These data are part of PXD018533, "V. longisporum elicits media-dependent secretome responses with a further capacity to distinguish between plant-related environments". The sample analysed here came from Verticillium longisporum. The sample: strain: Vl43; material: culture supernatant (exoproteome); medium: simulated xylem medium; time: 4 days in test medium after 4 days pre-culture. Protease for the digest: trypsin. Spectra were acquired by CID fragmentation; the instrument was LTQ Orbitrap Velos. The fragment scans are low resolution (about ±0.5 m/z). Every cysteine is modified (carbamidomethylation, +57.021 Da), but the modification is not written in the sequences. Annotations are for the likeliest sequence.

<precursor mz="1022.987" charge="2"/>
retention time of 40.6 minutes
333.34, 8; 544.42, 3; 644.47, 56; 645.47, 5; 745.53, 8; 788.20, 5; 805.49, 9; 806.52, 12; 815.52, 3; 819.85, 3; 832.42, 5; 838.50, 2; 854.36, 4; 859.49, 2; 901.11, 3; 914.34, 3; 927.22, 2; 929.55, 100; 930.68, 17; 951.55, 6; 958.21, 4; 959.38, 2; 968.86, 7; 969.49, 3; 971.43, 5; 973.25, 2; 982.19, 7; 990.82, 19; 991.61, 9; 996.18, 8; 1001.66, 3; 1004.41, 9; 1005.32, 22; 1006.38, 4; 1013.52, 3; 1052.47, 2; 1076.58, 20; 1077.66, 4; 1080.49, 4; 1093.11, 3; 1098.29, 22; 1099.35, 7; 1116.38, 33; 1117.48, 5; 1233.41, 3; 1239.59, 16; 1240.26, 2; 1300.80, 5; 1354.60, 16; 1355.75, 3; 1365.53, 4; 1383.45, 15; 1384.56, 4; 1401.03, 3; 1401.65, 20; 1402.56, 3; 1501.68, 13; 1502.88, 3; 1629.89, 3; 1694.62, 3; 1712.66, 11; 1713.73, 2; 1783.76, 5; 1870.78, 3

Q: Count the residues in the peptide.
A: 19 residues long.

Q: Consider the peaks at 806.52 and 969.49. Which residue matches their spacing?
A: Gap 162.97: tyrosine (Y), residue mass 163.06.

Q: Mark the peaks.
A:
333.34  y3
644.47  y6
745.53  y7
832.42  y8
929.55  y9
1076.58  y10
1239.59  y11
1354.60  y12
1501.68  y13
1629.89  y14
544.42  b6
806.52  b8
969.49  b9
1116.38  b10
1401.65  b13
1712.66  b16
1783.76  b17
1870.78  b18
788.20  b8-H2O
951.55  b9-H2O
1098.29  b10-H2O
1383.45  b13-H2O
645.47  y6 iso1
930.68  y9 iso1
1077.66  y10 iso1
1117.48  b10 iso1
1355.75  y12 iso1
1402.56  b13 iso1
1713.73  b16 iso1

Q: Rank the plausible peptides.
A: ASGLSQFDYM(ox)PSTPTIASR
Probability: 99%

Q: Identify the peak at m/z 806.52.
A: m/z 806.52 corresponds to b8, i.e. the first 8 residues (ASGLSQFD), charge 1+.

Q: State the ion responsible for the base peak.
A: Identity of m/z 929.55: y9 - the last 9 residues (PSTPTIASR), charge 1+.

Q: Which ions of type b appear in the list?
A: b6, b8, b9, b10, b13, b16, b17 and b18.